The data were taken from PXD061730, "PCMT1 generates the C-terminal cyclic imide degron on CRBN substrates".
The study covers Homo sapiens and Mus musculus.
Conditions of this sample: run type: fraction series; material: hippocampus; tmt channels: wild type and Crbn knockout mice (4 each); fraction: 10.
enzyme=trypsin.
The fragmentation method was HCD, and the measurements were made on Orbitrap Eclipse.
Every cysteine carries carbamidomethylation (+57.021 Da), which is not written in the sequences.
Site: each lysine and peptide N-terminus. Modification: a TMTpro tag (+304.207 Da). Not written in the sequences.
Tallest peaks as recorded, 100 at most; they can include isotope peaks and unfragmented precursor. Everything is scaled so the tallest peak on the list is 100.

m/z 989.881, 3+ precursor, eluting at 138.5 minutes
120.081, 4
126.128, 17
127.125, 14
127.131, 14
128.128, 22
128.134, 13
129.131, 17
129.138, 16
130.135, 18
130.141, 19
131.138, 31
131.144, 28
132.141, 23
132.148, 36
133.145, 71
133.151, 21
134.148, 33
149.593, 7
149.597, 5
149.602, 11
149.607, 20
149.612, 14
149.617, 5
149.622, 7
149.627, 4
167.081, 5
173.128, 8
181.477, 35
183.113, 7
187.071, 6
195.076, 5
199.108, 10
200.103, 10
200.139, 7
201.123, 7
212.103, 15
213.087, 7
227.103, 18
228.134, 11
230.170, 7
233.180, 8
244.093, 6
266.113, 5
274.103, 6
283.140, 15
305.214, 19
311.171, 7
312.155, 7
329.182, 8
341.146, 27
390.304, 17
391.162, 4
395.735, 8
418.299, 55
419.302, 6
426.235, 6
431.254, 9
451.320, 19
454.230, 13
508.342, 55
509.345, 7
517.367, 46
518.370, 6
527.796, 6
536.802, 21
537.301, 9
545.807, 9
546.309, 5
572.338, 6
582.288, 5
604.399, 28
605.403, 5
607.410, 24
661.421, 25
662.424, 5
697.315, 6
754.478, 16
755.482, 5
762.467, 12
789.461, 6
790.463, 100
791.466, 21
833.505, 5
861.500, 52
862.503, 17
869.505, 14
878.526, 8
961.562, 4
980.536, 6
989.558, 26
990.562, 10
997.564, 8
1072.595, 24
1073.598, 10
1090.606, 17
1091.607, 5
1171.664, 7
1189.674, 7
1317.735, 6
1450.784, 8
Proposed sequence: IVSGEAQTVQVTPENLQDFVGK (prob. 0.99)
Mods: only the fixed ones | Monoisotopic mass: 2966.6210 Da | Explained intensity: 80% | Bonds covered: 16 of 21 | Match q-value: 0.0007 | Precursor neutral mass: 2966.621 Da
Peak identities:
- immonium F, 120.08
- reporter, 126.13
- reporter, 127.13
- reporter, 127.13
- reporter, 128.13
- reporter, 128.13
- reporter, 129.13
- reporter, 129.14
- reporter, 130.14
- reporter, 130.14
- reporter, 131.14
- reporter, 131.14
- reporter, 132.14
- reporter, 132.15
- reporter, 133.15
- reporter, 133.15
- reporter, 134.15
- int TV-CO, 173.13
- int TV-H2O, 183.11
- int GE, 187.07
- int TP, 199.11
- int AQ, 200.10
- int VQ-CO, 200.14
- int TV, 201.12
- int PE, 227.10
- int VQ, 228.13
- int EN, 244.09
- int SGE, 274.10
- intact tag, 305.21
- int QTV-H2O, 311.17
- int QTV, 329.18
- int PEN, 341.15
- a1, 390.30
- int QDF, 391.16
- b1, 418.30
- b1 isotope, 419.30
- int QVTP, 426.24
- y1, 451.32
- int PENL, 454.23
- y2, 508.34
- y2 isotope, 509.35
- b2, 517.37
- b2 isotope, 518.37
- int PENLQ, 582.29
- b3, 604.40
- b3 isotope, 605.40
- y3, 607.41
- b4, 661.42
- b4 isotope, 662.42
- int PENLQD, 697.32
- y4, 754.48
- y4 isotope, 755.48
- a5, 762.47
- b5, 790.46
- b5 isotope, 791.47
- a6, 833.51
- b6, 861.50
- b6 isotope, 862.50
- y5, 869.51
- y6-NH3, 980.54
- y6, 997.56
- b8-H2O, 1072.60
- b8-H2O isotope, 1073.60
- b8, 1090.61
- b8 isotope, 1091.61
- b9-H2O, 1171.66
- b9, 1189.67
- b10, 1317.74
- y10, 1450.78